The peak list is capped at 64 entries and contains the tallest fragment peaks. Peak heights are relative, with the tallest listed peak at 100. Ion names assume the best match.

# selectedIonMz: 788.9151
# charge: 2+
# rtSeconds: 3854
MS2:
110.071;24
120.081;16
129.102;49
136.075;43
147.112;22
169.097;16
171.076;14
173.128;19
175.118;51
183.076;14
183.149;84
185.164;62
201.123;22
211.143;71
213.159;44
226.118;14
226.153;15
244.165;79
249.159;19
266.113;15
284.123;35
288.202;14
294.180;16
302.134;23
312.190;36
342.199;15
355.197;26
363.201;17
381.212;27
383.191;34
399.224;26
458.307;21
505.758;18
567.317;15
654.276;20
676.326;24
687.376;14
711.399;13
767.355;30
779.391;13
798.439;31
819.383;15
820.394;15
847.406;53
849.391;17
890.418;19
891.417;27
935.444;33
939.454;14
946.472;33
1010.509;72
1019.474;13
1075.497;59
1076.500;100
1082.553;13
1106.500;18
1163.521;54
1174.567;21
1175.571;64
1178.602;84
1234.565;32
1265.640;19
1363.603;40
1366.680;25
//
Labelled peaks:
ion	m/z
y1-H2O	129.102
y1	147.112
a2	183.149
b2	211.143
y2-H2O	226.153
y2	244.165
int(APD)	284.123
b3-H2O	294.180
b3	312.190
b4-H2O	381.212
b4	399.224
y9(2+)	505.758
b6	567.317
int(PDSPEQ)	654.276
y6	711.399
b8	779.391
y7	798.439
y9	1010.509
y11	1178.602
y12	1265.640
y13	1366.680
Peptide candidates:
* PLTSPAPDSPEQIPK - 99%
Modifications: none
Chemical formula: C70H113N17O24
Calculated monoisotopic mass: 1575.8144 Da
Intensity explained: 39%
Backbone bonds with an ion: 8 of 14
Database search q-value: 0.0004
Source protein: Rho family-interacting cell polarization regulator 1 (Ripor1, Q68FE6)
Residues: 740-754
Species: Mus musculus
Order taken from the database: P1-L2, P5-A6, P7-D8, P10-I13

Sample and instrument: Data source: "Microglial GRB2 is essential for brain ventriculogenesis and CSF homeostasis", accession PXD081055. Material from Mus musculus was analysed. Experimental condition: material: whole brain; genotype: wild type (Grb2 fl/fl control). Digestion enzyme: trypsin. Peptides were fragmented with HCD and the spectra were recorded on Q Exactive Plus.